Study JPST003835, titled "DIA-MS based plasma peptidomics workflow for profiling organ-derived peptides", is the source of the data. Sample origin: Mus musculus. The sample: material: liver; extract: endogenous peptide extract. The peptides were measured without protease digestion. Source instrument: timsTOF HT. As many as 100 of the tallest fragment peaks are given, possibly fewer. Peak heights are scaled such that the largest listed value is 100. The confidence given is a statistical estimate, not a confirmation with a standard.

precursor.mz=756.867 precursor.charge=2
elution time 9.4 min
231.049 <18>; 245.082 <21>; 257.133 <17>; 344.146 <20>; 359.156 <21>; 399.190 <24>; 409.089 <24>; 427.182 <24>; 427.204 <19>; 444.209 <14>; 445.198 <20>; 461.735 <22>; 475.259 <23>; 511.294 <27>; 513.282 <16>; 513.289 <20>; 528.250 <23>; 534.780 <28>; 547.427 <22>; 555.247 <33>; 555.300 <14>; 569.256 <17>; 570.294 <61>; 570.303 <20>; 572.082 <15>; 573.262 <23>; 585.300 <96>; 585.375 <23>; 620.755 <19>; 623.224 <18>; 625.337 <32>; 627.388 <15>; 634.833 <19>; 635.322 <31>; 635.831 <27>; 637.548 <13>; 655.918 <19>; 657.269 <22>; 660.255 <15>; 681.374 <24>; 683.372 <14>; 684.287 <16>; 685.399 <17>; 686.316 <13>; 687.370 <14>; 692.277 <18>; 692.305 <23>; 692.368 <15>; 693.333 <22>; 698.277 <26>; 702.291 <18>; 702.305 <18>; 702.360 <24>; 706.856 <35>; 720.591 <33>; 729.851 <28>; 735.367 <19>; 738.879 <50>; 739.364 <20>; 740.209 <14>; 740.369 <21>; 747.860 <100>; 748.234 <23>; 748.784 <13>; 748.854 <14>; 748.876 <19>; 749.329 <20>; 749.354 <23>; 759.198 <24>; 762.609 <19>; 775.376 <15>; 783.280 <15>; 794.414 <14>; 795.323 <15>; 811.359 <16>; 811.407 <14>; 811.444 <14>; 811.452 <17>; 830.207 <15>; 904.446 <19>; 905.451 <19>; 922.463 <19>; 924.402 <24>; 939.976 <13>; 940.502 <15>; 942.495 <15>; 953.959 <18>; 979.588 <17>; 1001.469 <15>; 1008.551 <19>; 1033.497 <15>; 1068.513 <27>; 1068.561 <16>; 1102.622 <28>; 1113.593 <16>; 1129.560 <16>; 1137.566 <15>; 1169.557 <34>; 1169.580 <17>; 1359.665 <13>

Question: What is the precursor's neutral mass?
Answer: Computed: 1511.719 Da. Method: (m/z − 1.00728) × 2.

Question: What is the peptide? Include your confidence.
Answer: EDVTQEQLGGAKTH
Posterior probability: 99%
Other possibilities: none

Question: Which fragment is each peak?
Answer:
245.082,b(2)
344.146,b(3)
359.156,TQE internal
427.182,b(4)-H2O
444.209,DVTQ internal
445.198,b(4)
461.735,y(9)-H2O++
513.282,y(5)
534.780,y(10)++
555.247,b(5)-H2O
570.303,y(6)
573.262,b(5)
585.300,y(11)++
634.833,y(12)++
683.372,y(7)
684.287,b(6)-H2O
702.291,b(6)
747.860,p-H2O++
794.414,y(8)-NH3
811.444,y(8)
922.463,y(9)-H2O
940.502,y(9)
1068.561,y(10)
1169.580,y(11)

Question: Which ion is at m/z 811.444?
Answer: The ion y(8) gives the peak at m/z 811.444; it corresponds to the last 8 residues (QLGGAKTH), charge 1+.